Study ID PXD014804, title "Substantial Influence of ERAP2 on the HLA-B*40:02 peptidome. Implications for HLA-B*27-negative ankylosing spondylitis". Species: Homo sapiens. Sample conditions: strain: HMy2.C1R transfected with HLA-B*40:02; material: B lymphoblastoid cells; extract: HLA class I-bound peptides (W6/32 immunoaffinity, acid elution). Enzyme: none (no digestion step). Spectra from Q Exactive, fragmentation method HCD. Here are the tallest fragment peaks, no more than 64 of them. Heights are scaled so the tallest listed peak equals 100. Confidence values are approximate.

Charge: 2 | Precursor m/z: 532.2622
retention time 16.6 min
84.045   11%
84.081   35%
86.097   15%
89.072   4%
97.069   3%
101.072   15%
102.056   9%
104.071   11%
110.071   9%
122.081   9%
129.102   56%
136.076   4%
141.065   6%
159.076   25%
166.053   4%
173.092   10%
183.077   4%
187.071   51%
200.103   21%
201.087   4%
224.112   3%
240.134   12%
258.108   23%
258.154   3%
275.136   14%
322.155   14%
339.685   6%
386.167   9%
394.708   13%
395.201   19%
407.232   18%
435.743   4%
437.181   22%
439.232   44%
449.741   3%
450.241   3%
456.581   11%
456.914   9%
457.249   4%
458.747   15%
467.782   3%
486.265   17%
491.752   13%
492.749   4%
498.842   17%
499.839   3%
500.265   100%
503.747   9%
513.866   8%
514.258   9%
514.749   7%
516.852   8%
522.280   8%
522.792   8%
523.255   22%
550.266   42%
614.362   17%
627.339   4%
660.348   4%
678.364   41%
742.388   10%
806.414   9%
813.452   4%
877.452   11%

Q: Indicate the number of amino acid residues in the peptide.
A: 9 residues in total.

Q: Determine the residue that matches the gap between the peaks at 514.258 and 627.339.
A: The spacing of 113.081 matches leucine or isoleucine (L/I), whose residue mass is 113.084.

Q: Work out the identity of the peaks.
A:
mz,ion
166.05,y1 +M[Oxidation]
322.16,y2 +R
437.18,y3 +D
550.27,y4 +I
678.36,y5 +K
339.69,y5++
806.41,y6 +Q
877.45,y7 +A
439.23,y7++
503.75,y8++ +E
187.07,b2 +GE
258.11,b3 +A
386.17,b4 +Q
514.26,b5 +K
627.34,b6 +I
449.74,b8++ +DR
258.15,y2-CH4SO
614.36,y5-CH4SO
660.35,y5-H2O
394.71,y6-H2O++
395.20,y6-NH3++
813.45,y7-CH4SO
407.23,y7-CH4SO++
159.08,a2
486.27,a5
500.27,parent-CH4SO++
523.26,parent-H2O++
173.09,EA-CO internal
183.08,EA-H2O internal
200.10,AQ internal
201.09,EA internal
84.05,imm(E-H2O)
84.08,imm(K-NH3)
86.10,imm(L/I)
101.07,imm(Q)
102.06,imm(E)
450.24,b8++ iso1

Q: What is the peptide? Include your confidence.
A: GEAQKIDRM[Oxidation]
Est. probability: 99%

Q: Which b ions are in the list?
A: b2, b3, b4, b5, b6 and b8.

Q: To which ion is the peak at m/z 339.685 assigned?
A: The ion observed at m/z 339.685 is y5++. It represents the last 5 residues (KIDRM), charge 2+.

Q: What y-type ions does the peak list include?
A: y1, y2, y3, y4, y5, y6, y7 and y8.

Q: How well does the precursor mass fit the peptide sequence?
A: Error -2.8 ppm vs. calculated m/z 532.2637.